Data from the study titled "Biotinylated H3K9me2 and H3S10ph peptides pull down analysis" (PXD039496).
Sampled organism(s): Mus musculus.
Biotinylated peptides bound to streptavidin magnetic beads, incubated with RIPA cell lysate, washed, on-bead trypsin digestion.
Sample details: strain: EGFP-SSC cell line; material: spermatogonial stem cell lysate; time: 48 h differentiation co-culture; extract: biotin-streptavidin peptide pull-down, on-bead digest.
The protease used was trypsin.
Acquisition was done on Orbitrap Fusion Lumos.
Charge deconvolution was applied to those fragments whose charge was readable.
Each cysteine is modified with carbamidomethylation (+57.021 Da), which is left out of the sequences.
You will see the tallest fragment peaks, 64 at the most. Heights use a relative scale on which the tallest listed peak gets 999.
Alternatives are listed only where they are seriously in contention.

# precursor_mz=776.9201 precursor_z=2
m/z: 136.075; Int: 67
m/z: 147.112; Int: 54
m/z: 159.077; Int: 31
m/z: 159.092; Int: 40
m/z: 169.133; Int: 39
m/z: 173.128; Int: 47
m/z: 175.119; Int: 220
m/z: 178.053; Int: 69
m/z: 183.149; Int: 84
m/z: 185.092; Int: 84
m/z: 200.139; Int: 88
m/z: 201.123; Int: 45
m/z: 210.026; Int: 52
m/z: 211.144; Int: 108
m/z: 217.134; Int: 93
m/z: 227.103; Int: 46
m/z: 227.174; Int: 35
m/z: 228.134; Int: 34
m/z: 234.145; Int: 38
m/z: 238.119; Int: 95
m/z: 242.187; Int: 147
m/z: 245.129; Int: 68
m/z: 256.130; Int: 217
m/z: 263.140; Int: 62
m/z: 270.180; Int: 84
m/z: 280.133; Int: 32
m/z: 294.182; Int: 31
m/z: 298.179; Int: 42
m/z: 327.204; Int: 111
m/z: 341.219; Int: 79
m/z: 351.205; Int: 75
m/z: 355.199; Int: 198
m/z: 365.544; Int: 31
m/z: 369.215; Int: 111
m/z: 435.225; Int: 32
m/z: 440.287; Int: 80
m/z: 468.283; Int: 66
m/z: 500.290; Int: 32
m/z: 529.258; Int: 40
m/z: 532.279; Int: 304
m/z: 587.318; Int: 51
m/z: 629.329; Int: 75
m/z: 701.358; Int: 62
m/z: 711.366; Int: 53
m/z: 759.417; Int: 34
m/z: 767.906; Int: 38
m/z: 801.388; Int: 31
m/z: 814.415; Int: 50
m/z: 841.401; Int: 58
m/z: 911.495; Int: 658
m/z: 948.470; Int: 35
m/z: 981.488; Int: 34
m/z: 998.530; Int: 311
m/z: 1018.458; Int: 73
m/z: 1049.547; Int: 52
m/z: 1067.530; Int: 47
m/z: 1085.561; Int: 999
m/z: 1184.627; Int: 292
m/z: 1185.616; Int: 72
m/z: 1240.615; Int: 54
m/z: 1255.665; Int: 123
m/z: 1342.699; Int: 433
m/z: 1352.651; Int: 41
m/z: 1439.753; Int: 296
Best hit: IPSAVSSPLNSPLDR - 0.99
Modified residues: none
Chemical formula: C67H113N19O23
Mass error: -0.0 ppm
Bond coverage: 11 of 14
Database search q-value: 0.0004
Protein: Nuclear pore complex protein Nup153 (Nup153, E9Q3G8)
Species: Mus musculus
Measured neutral mass: 1551.826 Da
Order not fixed by the main ion series: P8-L9, P12-D14
Annotated peaks:
159.077 int. SA
175.119 y1
183.149 a2
185.092 int. PS
200.139 int. LN-CO
211.144 b2
228.134 int. LN
238.119 int. PSA-H2O
256.130 int. PSA
270.180 a3
298.179 b3
341.219 a4
351.205 b4-H2O
355.199 int. PSAV
369.215 b4
440.287 a5
468.283 b5
500.290 y4
587.318 y5
701.358 y6
711.366 y14-H2O^2
911.495 y8
998.530 y9
1085.561 y10
1184.627 y11
1255.665 y12
1342.699 y13
1439.753 y14